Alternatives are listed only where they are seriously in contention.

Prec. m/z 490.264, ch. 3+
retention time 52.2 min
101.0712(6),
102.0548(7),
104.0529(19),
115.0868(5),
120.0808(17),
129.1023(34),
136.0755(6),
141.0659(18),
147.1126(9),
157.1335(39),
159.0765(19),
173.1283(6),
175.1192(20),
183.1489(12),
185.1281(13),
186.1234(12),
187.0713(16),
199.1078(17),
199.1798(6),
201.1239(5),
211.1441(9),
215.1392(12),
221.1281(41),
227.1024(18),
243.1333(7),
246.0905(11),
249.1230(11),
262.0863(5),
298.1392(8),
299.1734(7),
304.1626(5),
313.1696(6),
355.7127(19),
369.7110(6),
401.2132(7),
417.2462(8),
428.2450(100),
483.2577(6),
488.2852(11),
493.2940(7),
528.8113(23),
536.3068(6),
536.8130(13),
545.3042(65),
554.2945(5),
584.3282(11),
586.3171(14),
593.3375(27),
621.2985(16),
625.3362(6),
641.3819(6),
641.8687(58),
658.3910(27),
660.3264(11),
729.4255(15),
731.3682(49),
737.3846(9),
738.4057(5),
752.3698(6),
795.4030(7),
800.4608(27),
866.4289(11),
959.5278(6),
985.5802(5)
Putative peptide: ADPEAGKAALGALER
Chance of being right: 0.99
Modifications: none
Formula: C62H105N19O22
Matched intensity: 46%
Bond coverage: 12 of 14
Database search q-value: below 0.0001
Precursor neutral mass: 1467.770 Da
Order not shown by the fragments: A1-D2, G6-K7
Matched peaks:
m/z 102.0548: Imm-E
m/z 159.0765: a2
m/z 175.1192: y1
m/z 187.0713: b2
m/z 298.1392: int(PEA)
m/z 304.1626: y2
m/z 417.2462: y3
m/z 428.2450: y13^3
m/z 483.2577: int(PEAGK)
m/z 488.2852: y4
m/z 493.2940: y10^2
m/z 528.8113: y11^2
m/z 545.3042: y5
m/z 554.2945: int(PEAGKA)
m/z 584.3282: y12-H2O^2
m/z 593.3375: y12^2
m/z 641.8687: y13^2
m/z 658.3910: y6
m/z 729.4255: y7
m/z 800.4608: y8
m/z 985.5802: y10

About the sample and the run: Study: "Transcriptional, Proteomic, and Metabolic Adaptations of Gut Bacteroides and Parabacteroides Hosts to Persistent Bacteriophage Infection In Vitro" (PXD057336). Proteins were subjected to digestion with trypsin. How were the spectra acquired? On Orbitrap Exploris 480, using HCD.